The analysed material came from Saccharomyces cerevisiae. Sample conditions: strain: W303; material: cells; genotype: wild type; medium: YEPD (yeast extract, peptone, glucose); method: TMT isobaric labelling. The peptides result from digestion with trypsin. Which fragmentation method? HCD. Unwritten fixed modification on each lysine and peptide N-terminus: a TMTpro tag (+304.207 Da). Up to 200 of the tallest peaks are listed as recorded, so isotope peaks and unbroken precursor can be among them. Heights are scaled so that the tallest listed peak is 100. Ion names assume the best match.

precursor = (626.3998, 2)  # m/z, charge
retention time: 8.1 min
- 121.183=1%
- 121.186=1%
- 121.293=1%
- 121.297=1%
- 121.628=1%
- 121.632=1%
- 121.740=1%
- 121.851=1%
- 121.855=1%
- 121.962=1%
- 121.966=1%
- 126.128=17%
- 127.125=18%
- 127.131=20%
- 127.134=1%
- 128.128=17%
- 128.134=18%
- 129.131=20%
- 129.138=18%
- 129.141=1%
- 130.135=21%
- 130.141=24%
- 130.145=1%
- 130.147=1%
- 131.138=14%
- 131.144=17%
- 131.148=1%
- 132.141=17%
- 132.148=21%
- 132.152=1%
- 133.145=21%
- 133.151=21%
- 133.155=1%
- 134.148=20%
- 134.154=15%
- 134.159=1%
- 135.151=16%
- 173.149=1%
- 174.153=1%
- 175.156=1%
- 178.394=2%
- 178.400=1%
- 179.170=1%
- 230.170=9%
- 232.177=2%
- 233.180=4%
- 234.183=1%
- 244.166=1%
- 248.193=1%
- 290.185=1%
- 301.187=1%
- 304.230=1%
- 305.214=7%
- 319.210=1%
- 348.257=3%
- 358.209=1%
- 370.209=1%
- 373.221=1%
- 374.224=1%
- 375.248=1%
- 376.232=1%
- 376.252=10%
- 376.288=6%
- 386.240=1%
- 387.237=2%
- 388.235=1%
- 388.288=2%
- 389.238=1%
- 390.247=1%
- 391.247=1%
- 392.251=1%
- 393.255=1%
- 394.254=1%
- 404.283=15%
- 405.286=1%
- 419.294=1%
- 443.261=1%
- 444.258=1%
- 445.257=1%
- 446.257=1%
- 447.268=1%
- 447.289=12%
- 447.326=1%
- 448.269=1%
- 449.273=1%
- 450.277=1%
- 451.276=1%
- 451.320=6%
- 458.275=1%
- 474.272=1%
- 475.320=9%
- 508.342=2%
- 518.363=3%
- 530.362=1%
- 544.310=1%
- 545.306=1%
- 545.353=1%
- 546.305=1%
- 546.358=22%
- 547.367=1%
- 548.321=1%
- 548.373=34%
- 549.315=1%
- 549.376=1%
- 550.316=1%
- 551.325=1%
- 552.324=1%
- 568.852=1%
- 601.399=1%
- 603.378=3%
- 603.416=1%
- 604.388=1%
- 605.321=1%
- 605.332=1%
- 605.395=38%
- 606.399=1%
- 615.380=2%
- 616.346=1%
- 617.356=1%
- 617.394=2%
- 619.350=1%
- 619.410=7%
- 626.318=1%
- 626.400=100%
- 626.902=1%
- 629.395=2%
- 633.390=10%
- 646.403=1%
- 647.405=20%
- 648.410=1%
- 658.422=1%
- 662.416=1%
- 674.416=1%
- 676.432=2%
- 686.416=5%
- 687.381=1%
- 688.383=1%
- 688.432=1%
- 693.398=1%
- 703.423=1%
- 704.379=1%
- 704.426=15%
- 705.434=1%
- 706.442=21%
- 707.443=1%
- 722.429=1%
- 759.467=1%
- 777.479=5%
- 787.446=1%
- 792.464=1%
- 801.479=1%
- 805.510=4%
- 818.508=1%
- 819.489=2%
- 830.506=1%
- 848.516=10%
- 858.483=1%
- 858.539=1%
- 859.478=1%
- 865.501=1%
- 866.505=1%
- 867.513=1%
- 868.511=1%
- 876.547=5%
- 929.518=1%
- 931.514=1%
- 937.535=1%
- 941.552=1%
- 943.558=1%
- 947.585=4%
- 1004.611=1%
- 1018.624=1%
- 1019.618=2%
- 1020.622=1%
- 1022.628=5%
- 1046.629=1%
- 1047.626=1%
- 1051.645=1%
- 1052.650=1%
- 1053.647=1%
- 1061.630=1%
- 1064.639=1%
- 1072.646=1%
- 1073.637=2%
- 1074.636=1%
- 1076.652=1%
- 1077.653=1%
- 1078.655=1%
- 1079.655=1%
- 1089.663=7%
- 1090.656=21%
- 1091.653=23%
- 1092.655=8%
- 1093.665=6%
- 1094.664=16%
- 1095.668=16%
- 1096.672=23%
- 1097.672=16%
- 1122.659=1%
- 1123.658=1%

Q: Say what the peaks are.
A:
| m/z | ion |
|---|---|
| 451.32 | y1 +K |
| 548.37 | y2 +P |
| 619.41 | y3 +A |
| 706.44 | y4 +S |
| 777.48 | y5 +A |
| 848.52 | y6 +A |
| 404.28 | b1 +V |
| 475.32 | b2 +A |
| 546.36 | b3 +A |
| 633.39 | b4 +S |
| 704.43 | b5 +A |
| 801.48 | b6 +P |
| 530.36 | y2-H2O |
| 601.40 | y3-H2O |
| 688.43 | y4-H2O |
| 759.47 | y5-H2O |
| 830.51 | y6-H2O |
| 615.38 | b4-H2O |
| 686.42 | b5-H2O |
| 376.29 | a1 |
| 447.33 | a2 |
| 518.36 | a3 |
| 605.40 | a4 |
| 676.43 | a5 |
| 617.39 | precursor-H2O 2+ |
| 626.40 | precursor 2+ |
| 305.21 | cleaved tag |
| 126.13 | reporter ion |
| 127.13 | reporter ion |
| 127.13 | reporter ion |
| 127.13 | reporter ion |
| 128.13 | reporter ion |
| 128.13 | reporter ion |
| 129.13 | reporter ion |
| 129.14 | reporter ion |
| 129.14 | reporter ion |
| 130.14 | reporter ion |
| 130.14 | reporter ion |
| 130.15 | reporter ion |
| 130.15 | reporter ion |
| 131.14 | reporter ion |
| 131.14 | reporter ion |
| 131.15 | reporter ion |
| 132.14 | reporter ion |
| 132.15 | reporter ion |
| 132.15 | reporter ion |
| 133.15 | reporter ion |
| 133.15 | reporter ion |
| 133.16 | reporter ion |
| 134.15 | reporter ion |
| 134.15 | reporter ion |
| 134.16 | reporter ion |
| 135.15 | reporter ion |
| 405.29 | b1 isotope |
| 549.38 | y2 isotope |
| 606.40 | a4 isotope |
| 626.90 | precursor 2+ isotope |
| 705.43 | b5 isotope |
| 707.44 | y4 isotope |

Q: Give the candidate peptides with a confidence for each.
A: {"VAASAPK": 0.99}

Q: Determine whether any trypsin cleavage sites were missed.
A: None present.

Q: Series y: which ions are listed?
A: y1, y2, y3, y4, y5 and y6.